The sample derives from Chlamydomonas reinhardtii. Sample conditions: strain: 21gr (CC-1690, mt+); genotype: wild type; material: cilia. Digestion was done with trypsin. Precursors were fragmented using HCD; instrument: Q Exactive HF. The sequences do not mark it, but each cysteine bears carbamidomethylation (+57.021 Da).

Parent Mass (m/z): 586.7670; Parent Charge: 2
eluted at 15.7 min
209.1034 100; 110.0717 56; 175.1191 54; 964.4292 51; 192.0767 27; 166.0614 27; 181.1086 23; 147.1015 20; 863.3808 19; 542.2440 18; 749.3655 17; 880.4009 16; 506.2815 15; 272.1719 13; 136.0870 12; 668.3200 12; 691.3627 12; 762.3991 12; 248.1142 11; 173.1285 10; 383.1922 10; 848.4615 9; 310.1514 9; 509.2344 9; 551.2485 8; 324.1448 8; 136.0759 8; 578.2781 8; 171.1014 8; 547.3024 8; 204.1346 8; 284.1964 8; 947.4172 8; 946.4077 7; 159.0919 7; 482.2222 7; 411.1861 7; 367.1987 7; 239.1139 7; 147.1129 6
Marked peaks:
mz,ion
175.1191,y1 +R
863.3808,y6
964.4292,y7 +T
551.2485,y8²⁺ +H
209.1034,b2 +AH
310.1514,b3 +T
542.2440,y8-H2O²⁺
181.1086,a2
239.1139,internal HT
110.0717,H immonium
159.0919,W immonium
Ranking:
1. AHTCLNWDR: 0.99
Modified residues: only the fixed ones
Molecular formula: C49H73N17O15S
Calculated mass: 1171.5193 Da
Matched intensity: 52%
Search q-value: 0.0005
Observed mass: 1171.519 Da
Residues the ladder does not order: C4-D8